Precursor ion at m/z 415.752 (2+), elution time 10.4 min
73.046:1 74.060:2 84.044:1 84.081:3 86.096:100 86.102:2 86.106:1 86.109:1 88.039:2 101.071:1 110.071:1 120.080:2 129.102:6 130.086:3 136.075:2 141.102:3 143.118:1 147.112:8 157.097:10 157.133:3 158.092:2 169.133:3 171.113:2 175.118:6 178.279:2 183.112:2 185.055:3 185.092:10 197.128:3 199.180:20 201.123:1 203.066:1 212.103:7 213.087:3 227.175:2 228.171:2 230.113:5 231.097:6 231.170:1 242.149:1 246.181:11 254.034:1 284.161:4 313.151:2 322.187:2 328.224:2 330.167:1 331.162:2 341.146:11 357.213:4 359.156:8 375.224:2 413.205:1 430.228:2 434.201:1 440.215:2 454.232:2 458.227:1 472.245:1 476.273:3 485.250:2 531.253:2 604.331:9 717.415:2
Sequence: ILGATEVK
ID confidence: very high
Calculated mass: 829.4909 Da
Intensity explained: 67%
Cleavages seen: 6 of 7
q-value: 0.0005
Protein match: Plasma alpha-L-fucosidase (FUCA2, Q9BTY2)
Location: 416-423
Protein's organism: Homo sapiens
Measured neutral mass: 829.489 Da
Termini: one end was not made by the enzyme
Residues the ladder does not order: G3-A4
Fragment matches: 147.11 = y1 | 246.18 = y2 | 375.22 = y3 | 476.27 = y4 | 604.33 = y6 | 717.42 = y7 | 227.18 = b2 | 129.10 = y1-H2O | 130.09 = y1-NH3 | 228.17 = y2-H2O | 357.21 = y3-H2O | 199.18 = a2 | 143.12 = int(LG-CO) | 171.11 = int(LG) | 212.10 = int(GAT-H2O) | 213.09 = int(TE-H2O) | 230.11 = int(GAT) | 231.10 = int(TE) | 242.15 = int(LGA) | 330.17 = int(TEV) | 359.16 = int(GATE) | 74.06 = T immonium | 84.04 = E-H2O immonium | 84.08 = K-NH3 immonium | 86.10 = L/I immonium

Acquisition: This one is from Homo sapiens. Recorded for this sample: material: conditioned medium; strain: follower subpopulation. Protein cleavage by trypsin. Setup: Thermo Orbitrap Fusion Lumos Tribrid, HCD.